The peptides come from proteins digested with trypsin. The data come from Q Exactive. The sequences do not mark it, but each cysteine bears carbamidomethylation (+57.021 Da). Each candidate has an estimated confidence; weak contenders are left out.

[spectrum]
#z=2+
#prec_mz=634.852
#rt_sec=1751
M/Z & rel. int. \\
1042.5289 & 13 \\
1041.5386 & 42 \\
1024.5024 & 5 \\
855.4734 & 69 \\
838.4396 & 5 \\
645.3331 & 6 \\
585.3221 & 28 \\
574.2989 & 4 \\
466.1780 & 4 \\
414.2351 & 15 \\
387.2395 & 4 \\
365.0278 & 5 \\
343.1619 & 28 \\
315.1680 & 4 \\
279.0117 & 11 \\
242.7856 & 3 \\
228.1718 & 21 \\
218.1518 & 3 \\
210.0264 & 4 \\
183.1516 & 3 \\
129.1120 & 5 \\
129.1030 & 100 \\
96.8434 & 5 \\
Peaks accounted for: 218.1518: y2+ +AK; 574.2989: y5+ +NQN; 645.3331: y6+ +A; 855.4734: y8+ +PI; 1041.5386: y10+ +GE; 585.3221: y11++ +K; 228.1718: b2+ +VK; 414.2351: b4+ +GE; 129.1030: y1-H2O+; 315.1680: y3-NH3+; 838.4396: y8-NH3+; 1024.5024: y10-NH3+
Leading candidate: VKGEPIANQNAK
Confidence: 0.99
Modifications: none
Elemental formula: C54H93N17O18
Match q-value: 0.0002